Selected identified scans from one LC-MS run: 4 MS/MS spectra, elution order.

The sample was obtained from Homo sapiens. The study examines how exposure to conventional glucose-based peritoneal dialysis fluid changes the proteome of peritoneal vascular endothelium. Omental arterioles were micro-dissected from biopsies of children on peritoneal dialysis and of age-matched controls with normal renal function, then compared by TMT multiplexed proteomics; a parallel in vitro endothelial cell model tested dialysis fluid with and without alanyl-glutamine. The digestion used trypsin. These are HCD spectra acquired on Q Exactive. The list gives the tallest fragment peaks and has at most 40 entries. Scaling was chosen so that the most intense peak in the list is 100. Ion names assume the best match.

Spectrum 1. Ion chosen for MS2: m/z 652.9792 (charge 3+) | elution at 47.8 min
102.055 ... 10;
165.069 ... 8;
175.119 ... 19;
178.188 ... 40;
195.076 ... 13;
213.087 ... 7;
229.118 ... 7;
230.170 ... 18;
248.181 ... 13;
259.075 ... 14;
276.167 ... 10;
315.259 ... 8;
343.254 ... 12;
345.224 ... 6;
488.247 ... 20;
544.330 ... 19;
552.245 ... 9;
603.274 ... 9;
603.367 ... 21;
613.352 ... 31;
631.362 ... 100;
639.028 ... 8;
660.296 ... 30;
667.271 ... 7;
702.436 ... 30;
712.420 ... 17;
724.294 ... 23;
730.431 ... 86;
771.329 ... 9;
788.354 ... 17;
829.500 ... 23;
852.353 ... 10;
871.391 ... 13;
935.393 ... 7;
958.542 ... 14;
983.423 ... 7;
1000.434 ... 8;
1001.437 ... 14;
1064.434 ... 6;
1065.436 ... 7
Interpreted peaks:
* 102.06 = Imm-E
* 175.12 = y(1)+
* 229.12 = int VE
* 230.17 = whole tag
* 276.17 = y(2)+
* 315.26 = a(1)+
* 343.25 = b(1)+
* 488.25 = y(4)-CH4SO+
* 544.33 = b(4)+
* 552.25 = y(4)+
* 603.27 = y(5)-CH4SO+
* 603.37 = a(5)+
* 613.35 = b(5)-H2O+
* 631.36 = b(5)+
* 660.30 = y(6)-CH4SO+
* 667.27 = y(5)+
* 702.44 = a(6)+
* 712.42 = b(6)-H2O+
* 724.29 = y(6)+
* 730.43 = b(6)+
* 788.35 = y(7)-CH4SO+
* 829.50 = b(7)+
* 852.35 = y(7)+
* 935.39 = y(8)-CH4SO+
* 958.54 = b(8)+
* 1064.43 = y(9)-CH4SO+
* 1065.44 = y(9)-CH4SO+ 13C
Best match: [TMT6plex]-ISGGSVVEM[Oxidation]QGDEM[Oxidation]TR (prob. 99%)
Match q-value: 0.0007; Species: Homo sapiens; Measured neutral mass: 1955.916 Da; Order taken from the database: S2-G4, E13-M14

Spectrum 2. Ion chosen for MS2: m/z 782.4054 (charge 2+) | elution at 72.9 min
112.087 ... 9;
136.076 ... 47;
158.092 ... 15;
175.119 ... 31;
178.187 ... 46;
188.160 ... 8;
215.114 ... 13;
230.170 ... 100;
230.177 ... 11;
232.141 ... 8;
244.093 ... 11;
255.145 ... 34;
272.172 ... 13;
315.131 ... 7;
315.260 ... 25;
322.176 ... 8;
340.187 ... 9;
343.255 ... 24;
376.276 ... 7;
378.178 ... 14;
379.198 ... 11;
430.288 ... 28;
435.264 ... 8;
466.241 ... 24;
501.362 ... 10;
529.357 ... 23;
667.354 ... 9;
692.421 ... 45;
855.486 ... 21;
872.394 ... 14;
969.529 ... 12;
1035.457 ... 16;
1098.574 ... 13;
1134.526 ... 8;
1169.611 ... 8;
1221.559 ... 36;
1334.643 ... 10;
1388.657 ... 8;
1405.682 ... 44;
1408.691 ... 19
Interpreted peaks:
* 112.09 = Imm-R-NH3
* 136.08 = Imm-Y
* 158.09 = y(1)-NH3+
* 175.12 = y(1)+
* 215.11 = y(2)-NH3+
* 230.17 = whole tag
* 232.14 = y(2)+
* 244.09 = int NE
* 315.13 = int NEA
* 315.26 = a(1)+
* 343.26 = b(1)+
* 378.18 = y(3)-NH3+
* 430.29 = b(2)+
* 466.24 = y(4)+
* 501.36 = a(3)+
* 529.36 = b(3)+
* 692.42 = b(4)+
* 855.49 = b(5)+
* 872.39 = y(7)+
* 969.53 = b(6)+
* 1035.46 = y(8)+
* 1098.57 = b(7)+
* 1134.53 = y(9)+
* 1169.61 = b(8)+
* 1221.56 = y(10)+
Best match: [TMT6plex]-ISVYYNEAYGR (prob. 99%)
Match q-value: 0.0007; Species: Homo sapiens; Measured neutral mass: 1562.796 Da; Order taken from the database: none

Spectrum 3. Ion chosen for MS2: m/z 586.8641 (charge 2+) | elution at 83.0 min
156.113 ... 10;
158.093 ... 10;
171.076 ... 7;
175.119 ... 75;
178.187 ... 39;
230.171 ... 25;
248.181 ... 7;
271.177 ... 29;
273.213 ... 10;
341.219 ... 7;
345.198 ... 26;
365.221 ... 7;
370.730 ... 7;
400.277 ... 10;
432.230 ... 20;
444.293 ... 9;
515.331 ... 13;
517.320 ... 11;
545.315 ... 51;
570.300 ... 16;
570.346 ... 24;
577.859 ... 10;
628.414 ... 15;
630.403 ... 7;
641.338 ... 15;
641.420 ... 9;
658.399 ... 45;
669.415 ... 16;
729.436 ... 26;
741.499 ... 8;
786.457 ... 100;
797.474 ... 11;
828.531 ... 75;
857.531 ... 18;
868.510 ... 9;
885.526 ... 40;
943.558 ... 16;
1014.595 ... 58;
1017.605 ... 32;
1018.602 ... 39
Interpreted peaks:
* 158.09 = y(1)-NH3+
* 175.12 = y(1)+
* 230.17 = whole tag
* 271.18 = y(2)-NH3+
* 341.22 = int IAGV
* 345.20 = b(1)+
* 432.23 = b(2)+
* 444.29 = y(4)+
* 515.33 = y(5)+
* 517.32 = a(3)+
* 545.32 = b(3)+
* 577.86 = precursor-H2O++
* 628.41 = y(6)+
* 630.40 = a(4)+
* 658.40 = b(4)+
* 729.44 = b(5)+
* 741.50 = y(7)+
* 786.46 = b(6)+
* 828.53 = y(8)+
* 857.53 = a(7)+
* 885.53 = b(7)+
Best match: [TMT6plex]-DSLIAGVIR (prob. 99%)
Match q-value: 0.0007; Species: Homo sapiens; Measured neutral mass: 1171.714 Da; Order taken from the database: none

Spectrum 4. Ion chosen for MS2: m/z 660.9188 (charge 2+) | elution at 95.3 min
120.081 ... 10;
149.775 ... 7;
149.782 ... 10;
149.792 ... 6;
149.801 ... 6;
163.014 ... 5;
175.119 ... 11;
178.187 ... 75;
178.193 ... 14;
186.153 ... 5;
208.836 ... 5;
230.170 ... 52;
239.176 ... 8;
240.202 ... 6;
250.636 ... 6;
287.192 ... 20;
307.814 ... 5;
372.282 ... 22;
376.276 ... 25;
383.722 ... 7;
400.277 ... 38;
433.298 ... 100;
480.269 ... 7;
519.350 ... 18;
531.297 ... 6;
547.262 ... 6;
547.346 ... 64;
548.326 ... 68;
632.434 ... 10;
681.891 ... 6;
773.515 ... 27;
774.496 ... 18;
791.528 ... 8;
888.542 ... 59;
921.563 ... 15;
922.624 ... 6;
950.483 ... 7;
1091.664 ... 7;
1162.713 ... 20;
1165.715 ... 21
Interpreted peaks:
* 120.08 = Imm-F
* 230.17 = whole tag
* 287.19 = b(1)+
* 372.28 = a(2)+
* 376.28 = y(1)+
* 400.28 = b(2)+
* 433.30 = y(2)+
* 519.35 = a(3)+
* 531.30 = y(3)-NH3+
* 547.35 = b(3)+
* 548.33 = y(3)+
* 773.52 = b(5)+
* 774.50 = y(5)+
* 888.54 = b(6)+
* 921.56 = y(6)+
Best match: [TMT6plex]-GLFIIDGK[TMT6plex] (prob. 99%)
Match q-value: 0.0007; Species: Homo sapiens; Measured neutral mass: 1319.823 Da; Order taken from the database: none